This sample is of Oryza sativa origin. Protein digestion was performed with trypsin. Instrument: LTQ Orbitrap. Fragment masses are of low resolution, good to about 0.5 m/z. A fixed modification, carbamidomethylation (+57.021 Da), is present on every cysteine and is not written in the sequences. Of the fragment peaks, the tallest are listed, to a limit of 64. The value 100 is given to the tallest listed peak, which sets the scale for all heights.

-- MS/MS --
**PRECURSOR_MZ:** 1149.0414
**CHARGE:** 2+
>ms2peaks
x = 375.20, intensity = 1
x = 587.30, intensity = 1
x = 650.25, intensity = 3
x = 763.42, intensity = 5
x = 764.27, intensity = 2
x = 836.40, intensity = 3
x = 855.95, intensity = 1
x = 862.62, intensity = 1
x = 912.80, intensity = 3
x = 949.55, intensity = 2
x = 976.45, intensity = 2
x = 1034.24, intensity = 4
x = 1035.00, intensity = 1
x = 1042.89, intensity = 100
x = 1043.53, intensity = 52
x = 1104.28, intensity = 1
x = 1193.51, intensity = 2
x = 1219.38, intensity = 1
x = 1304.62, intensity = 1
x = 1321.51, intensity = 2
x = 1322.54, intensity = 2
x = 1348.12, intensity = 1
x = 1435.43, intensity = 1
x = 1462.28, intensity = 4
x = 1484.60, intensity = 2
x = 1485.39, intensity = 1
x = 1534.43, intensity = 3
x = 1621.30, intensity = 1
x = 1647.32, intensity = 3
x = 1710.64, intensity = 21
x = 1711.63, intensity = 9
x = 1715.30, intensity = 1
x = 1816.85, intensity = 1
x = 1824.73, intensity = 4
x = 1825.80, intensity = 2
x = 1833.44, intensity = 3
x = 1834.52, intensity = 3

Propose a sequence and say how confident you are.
{"LVPYNPEYQDESVLWTESK": "99%"}

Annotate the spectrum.
650.25 y5+ | 763.42 y6+ | 1321.51 y11+ | 1484.60 y12+ | 1710.64 y14+ | 1824.73 y15+ | 912.80 y15++ | 1042.89 y17++ | 1219.38 b10+ | 1534.43 b13+ | 764.27 y6+ 13C | 1322.54 y11+ 13C | 1711.63 y14+ 13C | 1825.80 y15+ 13C

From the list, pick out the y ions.
y5, y6, y11, y12, y14, y15 and y17.

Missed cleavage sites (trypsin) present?
Missed sites: 0.

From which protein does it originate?
Ricin B-like lectin R40G2 (R40G2, Q6Z4N6), residues 270 to 288 (shared; other genes: 4).

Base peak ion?
m/z 1042.89 corresponds to y17++, i.e. the last 17 residues (PYNPEYQDESVLWTESK), charge 2+.